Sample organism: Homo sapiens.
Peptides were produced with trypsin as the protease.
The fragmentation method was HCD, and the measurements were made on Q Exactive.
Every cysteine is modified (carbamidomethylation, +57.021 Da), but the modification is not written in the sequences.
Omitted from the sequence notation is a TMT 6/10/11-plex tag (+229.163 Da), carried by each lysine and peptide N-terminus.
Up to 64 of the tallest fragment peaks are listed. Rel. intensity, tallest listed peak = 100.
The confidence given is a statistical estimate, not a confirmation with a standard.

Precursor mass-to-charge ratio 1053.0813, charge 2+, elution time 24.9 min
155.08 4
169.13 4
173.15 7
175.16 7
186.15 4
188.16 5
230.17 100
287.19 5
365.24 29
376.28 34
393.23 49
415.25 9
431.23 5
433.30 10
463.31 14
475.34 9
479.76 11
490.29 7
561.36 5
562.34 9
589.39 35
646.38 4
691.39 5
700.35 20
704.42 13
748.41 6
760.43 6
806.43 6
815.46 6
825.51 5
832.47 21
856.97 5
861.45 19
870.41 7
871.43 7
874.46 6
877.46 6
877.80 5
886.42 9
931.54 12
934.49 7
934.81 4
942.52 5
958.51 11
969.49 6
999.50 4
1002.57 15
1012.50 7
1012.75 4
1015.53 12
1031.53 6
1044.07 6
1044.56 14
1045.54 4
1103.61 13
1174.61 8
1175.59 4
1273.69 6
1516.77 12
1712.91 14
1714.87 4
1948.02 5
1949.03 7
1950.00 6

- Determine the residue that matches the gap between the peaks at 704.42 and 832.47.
  The gap equals 128.05 and corresponds to glutamine (Q), which has a residue mass of 128.06.

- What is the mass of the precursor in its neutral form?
  The calculation (m/z − 1.00728) × 2 returns 2104.148 Da.

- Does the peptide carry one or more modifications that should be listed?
  The answer is no.

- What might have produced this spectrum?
  YPVGNNQTAVQDNVK
Certainty: 0.90

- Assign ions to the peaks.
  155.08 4 unknown
169.13 4 unknown
173.15 7 unknown
175.16 7 unknown
186.15 4 unknown
188.16 5 unknown
230.17 100 tag ion
287.19 5 unknown
365.24 29 a1
376.28 34 y1
393.23 49 b1
415.25 9 unknown
431.23 5 unknown
433.30 10 unknown
463.31 14 unknown
475.34 9 y2
479.76 11 unknown
490.29 7 b2
561.36 5 a3
562.34 9 unknown
589.39 35 y3
646.38 4 b4
691.39 5 unknown
700.35 20 unknown
704.42 13 y4
748.41 6 unknown
760.43 6 b5
806.43 6 unknown
815.46 6 y5-NH3
825.51 5 unknown
832.47 21 y5
856.97 5 y14^2+
861.45 19 unknown
870.41 7 unknown
871.43 7 unknown
874.46 6 b6
877.46 6 unknown
877.80 5 unknown
886.42 9 unknown
931.54 12 y6
934.49 7 unknown
934.81 4 unknown
942.52 5 unknown
958.51 11 unknown
969.49 6 unknown
999.50 4 unknown
1002.57 15 y7
1012.50 7 unknown
1012.75 4 unknown
1015.53 12 unknown
1031.53 6 unknown
1044.07 6 parent-H2O^2+
1044.56 14 parent-NH3^2+
1045.54 4 unknown
1103.61 13 unknown
1174.61 8 b9
1175.59 4 unknown
1273.69 6 b10
1516.77 12 b12
1712.91 14 y14
1714.87 4 unknown
1948.02 5 unknown
1949.03 7 unknown
1950.00 6 unknown

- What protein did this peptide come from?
  Aquaporin-1 (AQP1, P29972), residues 37 to 51.

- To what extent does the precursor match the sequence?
  Against the calculated m/z of 1053.0732, the error is +7.7 ppm.

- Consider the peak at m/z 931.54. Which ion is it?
  m/z: 931.54 | Ion: y6 | Description: the last 6 residues (VQDNVK), charge 1+